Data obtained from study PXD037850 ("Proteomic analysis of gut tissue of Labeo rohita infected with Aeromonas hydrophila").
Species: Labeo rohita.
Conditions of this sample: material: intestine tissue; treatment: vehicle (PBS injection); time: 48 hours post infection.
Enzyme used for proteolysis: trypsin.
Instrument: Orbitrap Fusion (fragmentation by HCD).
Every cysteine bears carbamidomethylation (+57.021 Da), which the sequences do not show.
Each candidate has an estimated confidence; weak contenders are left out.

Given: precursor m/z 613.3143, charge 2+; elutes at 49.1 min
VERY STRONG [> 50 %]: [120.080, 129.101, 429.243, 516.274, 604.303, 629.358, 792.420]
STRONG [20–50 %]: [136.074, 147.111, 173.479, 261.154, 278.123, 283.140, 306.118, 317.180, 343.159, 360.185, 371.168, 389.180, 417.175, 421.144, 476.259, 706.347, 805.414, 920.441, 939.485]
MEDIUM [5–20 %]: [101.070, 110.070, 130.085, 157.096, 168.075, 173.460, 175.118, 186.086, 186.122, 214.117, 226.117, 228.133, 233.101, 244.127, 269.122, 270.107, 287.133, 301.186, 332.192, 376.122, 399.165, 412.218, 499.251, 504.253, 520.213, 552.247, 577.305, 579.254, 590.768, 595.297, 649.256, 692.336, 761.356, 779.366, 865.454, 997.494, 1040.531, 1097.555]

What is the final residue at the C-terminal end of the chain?
Lysine (K).

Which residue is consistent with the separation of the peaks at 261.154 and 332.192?
A gap of 71.038 fits alanine (A), residue mass 71.037.

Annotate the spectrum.
147.111 (y1 +K), 261.154 (y2 +N), 332.192 (y3 +A), 429.243 (y4 +P), 516.274 (y5 +S), 629.358 (y6 +L), 792.420 (y7 +Y), 939.485 (y8 +F), 1040.531 (y9 +T), 1097.555 (y10 +G), 186.086 (b2 +QG), 287.133 (b3 +T), 129.101 (y1-18), 130.085 (y1-17), 244.127 (y2-17), 412.218 (y4-17), 499.251 (y5-17), 168.075 (b2-18), 269.122 (b3-18), 270.107 (b3-17), 417.175 (b4-17), 579.254 (b5-18), 692.336 (b6-18), 779.366 (b7-18), 101.070 (a1), 604.303 (parent-18^2), 283.140 (int PAN), 120.080 (immonium F), 136.074 (immonium Y)

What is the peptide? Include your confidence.
QGTFYLSPANK
Estimated probability: 0.99
Other candidates: none close

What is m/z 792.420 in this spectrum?
m/z 792.420 is due to y7, that is, the last 7 residues (YLSPANK), charge 1+.

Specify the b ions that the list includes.
b2 and b3.